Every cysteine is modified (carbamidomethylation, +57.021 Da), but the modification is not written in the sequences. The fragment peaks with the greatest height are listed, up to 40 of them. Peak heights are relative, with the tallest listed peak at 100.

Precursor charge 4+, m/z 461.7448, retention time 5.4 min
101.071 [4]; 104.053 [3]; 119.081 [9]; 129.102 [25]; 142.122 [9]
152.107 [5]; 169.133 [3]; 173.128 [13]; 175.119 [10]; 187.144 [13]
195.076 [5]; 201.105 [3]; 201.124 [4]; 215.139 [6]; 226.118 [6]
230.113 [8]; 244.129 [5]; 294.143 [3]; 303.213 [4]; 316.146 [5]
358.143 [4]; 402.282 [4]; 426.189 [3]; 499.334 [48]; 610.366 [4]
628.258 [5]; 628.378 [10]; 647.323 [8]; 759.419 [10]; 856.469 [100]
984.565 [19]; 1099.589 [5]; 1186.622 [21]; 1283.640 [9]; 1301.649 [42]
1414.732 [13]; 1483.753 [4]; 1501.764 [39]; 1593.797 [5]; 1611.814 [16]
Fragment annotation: y1 +R = 175.119, y2 +K = 303.213, y3 +V = 402.282, y4 +P = 499.334, y5 +E = 628.378, y6 +M = 759.419, y7 +P = 856.469, y8 +K = 984.565, y9 +D = 1099.589, y10 +S = 1186.622, y11 +D = 1301.649, y12 +L = 1414.732, y13 +S = 1501.764, b2 +LT = 215.139, y5-18 = 610.366, y11-18 = 1283.640, y13-18 = 1483.753, y14-18 = 1611.814, a2 = 187.144, int SL-28 = 173.128, int SL = 201.124, int TQ = 230.113, int DK = 244.129, int PME = 358.143, imm Q = 101.071, imm M = 104.053
Likeliest peptide: LTQSLDSDKPMEPVKR - almost certain
Theoretical neutral mass: 1842.9509 Da
Error: -0.5 ppm
Backbone bonds with an ion: 14 of 15

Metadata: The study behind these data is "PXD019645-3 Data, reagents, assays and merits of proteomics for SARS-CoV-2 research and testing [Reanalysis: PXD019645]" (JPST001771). Conditions of this sample: material: cells. Digested with trypsin. MS/MS acquired on Orbitrap Fusion Lumos.